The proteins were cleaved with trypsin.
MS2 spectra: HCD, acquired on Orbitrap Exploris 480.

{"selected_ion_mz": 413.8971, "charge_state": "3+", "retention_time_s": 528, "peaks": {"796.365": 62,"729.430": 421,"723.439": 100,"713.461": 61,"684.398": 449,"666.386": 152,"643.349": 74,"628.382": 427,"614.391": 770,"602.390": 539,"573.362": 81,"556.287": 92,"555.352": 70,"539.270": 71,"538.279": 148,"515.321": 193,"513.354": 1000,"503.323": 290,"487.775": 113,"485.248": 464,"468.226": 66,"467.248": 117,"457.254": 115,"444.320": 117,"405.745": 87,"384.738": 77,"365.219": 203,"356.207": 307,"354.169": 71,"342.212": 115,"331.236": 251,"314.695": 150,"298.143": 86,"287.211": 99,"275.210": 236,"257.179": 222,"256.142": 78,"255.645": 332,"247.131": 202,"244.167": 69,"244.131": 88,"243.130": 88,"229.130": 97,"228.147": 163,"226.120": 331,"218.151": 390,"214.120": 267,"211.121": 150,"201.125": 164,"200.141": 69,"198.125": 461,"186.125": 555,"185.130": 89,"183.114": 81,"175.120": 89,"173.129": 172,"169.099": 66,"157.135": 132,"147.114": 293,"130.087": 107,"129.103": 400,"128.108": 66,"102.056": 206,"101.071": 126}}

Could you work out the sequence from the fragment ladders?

A precursor at m/z 413.8971 with charge 3+ means a neutral mass of 1238.669 Da.

y series, C-terminal end first, starting from the mass of water plus a proton (19.018):
y1 147.114: +128.096 = K
y2 218.151: +71.037 = A
y3 331.236: +113.085 = L/I
y4 444.320: +113.084 = L/I
y5 573.362: +129.042 = E
y6 684.398: +111.036 = Q(-17.03)
Remainder from the last y ion to MH+: 555.28 = unidentified residues

Start at 1.007 (a proton) and follow the b series from the N-terminus:
b2 228.147: +227.140 = a gap that may be A + R, or L/I + N, or Q + V (this step gives no order)
b3 356.207: +128.060 = Q
b4 485.248: +129.041 = E
b5 556.287: +71.039 = A
b7 796.365: +240.078 = a gap that may be C + H (this step gives no order)

Partial sequence: (227.140 Da)QEAQ[-17.0265]ELLAK. L = Leu or Ile.

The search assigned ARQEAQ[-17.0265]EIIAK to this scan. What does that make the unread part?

AR accounts for the 227.140 gap (calc. 227.138).
The peptide's calculated mass is 1238.662 Da.

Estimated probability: 0.90
Matched peaks: 485.248: b4, 684.398: y6, 129.103: y1-H2O, 218.151: y2, 356.207: b3, 147.114: y1, 331.236: y3, 102.056: imm E, 201.125: y2-NH3, 228.147: b2, 666.386: y6-H2O, 211.121: b2-NH3, 538.279: b5-H2O, 101.071: imm Q, 444.320: y4, 457.254: a4, 130.087: y1-NH3, 556.287: b5, 243.130: b4 2+, 573.362: y5, 354.169: int. Q[-17.0265]EI, 555.352: y5-H2O, 200.141: y2-H2O, 468.226: b4-NH3, 796.365: b7